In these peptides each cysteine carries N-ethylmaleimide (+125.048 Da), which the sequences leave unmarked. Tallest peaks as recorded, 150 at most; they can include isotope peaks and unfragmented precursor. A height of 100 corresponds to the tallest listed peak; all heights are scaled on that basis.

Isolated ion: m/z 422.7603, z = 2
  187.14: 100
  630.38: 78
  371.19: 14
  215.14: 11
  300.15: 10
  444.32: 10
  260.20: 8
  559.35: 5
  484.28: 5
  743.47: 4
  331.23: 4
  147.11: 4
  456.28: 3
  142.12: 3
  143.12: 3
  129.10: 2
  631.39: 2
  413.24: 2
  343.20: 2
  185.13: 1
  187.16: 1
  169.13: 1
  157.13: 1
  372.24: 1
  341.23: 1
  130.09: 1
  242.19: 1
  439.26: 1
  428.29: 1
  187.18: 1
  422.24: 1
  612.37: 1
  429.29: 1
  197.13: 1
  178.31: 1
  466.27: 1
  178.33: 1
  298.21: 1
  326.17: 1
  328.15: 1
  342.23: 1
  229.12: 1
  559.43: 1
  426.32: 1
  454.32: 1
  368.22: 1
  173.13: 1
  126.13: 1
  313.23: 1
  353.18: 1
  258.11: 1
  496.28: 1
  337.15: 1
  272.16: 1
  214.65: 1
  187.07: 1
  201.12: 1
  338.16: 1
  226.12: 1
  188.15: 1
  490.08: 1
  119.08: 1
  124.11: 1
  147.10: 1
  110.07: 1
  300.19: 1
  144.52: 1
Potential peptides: {"TIADLALK": "near certain"}
PTMs: none
Chemical formula: C38H69N9O12
Backbone bonds with an ion: 7 of 7
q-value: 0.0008
Neutral mass: 843.506 Da
Order taken from the database: none
Fragment ions: 147.11 is y_1 | 260.20 is y_2 | 331.23 is y_3 | 444.32 is y_4 | 559.35 is y_5 | 630.38 is y_6 | 743.47 is y_7 | 372.24 is y_7(2+) | 215.14 is b_2 | 129.10 is y_1-H2O | 130.09 is y_1-NH3 | 242.19 is y_2-H2O | 612.37 is y_6-H2O | 197.13 is b_2-H2O | 187.14 is a_2 | 157.13 is int IA-CO | 185.13 is int IA | 187.07 is int AD | 201.12 is int DL-CO | 229.12 is int DL | 298.21 is int LAL | 300.15 is int IAD | 371.19 is int ADLA | 413.24 is int IADL | 188.15 is a_2 iso1 | 631.39 is y_6 iso1

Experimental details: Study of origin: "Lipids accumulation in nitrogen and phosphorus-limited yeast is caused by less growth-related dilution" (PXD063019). Organisms in this study: Yarrowia lipolytica and Rhodotorula toruloides. The sample: strain: IFO0880; material: cells; method: label-free data-dependent acquisition, Orbitrap Fusion Lumos. The proteins had been digested by trypsin. Note that fragmentation was by HCD.